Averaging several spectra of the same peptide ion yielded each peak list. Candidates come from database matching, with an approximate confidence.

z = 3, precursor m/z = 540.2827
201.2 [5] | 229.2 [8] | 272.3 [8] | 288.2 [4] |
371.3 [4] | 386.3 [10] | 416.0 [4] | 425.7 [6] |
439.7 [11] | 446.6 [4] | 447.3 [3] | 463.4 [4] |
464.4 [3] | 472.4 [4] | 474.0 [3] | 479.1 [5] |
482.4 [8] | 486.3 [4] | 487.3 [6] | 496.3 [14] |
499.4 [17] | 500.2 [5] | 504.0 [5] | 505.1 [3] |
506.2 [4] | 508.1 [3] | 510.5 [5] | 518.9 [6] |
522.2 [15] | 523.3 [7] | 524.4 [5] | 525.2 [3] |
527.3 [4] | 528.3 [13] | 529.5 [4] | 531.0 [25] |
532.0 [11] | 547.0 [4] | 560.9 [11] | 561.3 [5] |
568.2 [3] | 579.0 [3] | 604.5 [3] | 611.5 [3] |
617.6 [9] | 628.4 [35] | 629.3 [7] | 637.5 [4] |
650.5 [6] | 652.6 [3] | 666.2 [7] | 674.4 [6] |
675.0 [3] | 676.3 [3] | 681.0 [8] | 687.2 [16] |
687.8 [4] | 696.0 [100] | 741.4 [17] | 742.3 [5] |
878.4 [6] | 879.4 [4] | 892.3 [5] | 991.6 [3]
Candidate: VEPHQTWIELNPR - 99%
Chemical formula: C73H111N21O21
Share of listed intensity explained: 57%
Cleavages seen: 7 of 12
Source protein: Dolichyl-diphosphooligosaccharide--protein glycosyltransferase subunit 1 (ost1, Q10176)
Residues: 298-310
Protein's organism: Schizosaccharomyces pombe
Order not fixed by the main ion series: V1-E2, P3-H4, Q5-W7, P12-R13
Annotation: 696.0 -> y11++; 628.4 -> y5+; 741.4 -> y6+; 499.4 -> y4+; 687.2 -> y11-H2O++; 496.3 -> b8++; 560.9 -> b9++; 439.7 -> b7++; 386.3 -> y3+; 617.6 -> b10++; 229.2 -> b2+; 272.3 -> y2+; 629.3 -> y5+ 13C; 878.4 -> b7+; 742.3 -> y6+ 13C; 500.2 -> y4+ 13C; 201.2 -> a2+; 371.3 -> y6++; 463.4 -> b4+; 879.4 -> b7+ 13C; 991.6 -> b8+; 579.0 -> y9++

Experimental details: This sample is of Schizosaccharomyces pombe origin. For these spectra the fragmentation method was CID. Low-resolution MS/MS; allow 0.5 m/z on fragment masses.